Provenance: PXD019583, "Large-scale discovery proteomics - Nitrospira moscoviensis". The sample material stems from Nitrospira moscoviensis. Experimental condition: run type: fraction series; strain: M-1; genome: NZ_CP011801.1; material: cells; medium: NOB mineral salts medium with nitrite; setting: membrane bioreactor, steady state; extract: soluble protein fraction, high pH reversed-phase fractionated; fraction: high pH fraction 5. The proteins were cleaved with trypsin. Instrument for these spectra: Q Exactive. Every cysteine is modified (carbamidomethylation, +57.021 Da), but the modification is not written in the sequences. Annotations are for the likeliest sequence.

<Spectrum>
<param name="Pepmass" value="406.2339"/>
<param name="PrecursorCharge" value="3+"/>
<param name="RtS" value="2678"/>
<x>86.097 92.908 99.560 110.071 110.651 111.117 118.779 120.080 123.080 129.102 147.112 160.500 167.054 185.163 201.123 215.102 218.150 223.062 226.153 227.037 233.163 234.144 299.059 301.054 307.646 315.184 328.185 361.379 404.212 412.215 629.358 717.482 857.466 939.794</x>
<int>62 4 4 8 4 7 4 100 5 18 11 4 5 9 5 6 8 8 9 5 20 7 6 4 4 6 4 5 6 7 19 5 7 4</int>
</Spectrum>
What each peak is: [(147.11, "y1 +K"), (218.15, "y2 +A"), (404.21, "y4 +GE"), (629.36, "y6 +PK"), (315.18, "y6²⁺"), (857.47, "y8 +DI"), (129.10, "y1-H2O"), (201.12, "y2-NH3"), (233.16, "a2"), (215.10, "internal-VD"), (226.15, "internal-PK"), (328.19, "internal-LVD"), (412.22, "internal-PKGE"), (86.10, "imm. L/I"), (120.08, "imm. F")]
Candidate sequences:
* FLVDIPKGEAK, 0.99
Molecular formula: C57H93N13O16; Share of listed intensity explained: 74%; Bonds covered: 5 of 10; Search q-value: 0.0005; Source protein: Hemoglobin-like protein HbN (Modular protein) (Modular protein) (NITMOv2_4131, A0A0K2GHS1); Neutral mass: 1215.680 Da; Order not shown by the fragments: F1-V3, D4-I5, P6-K7, G8-E9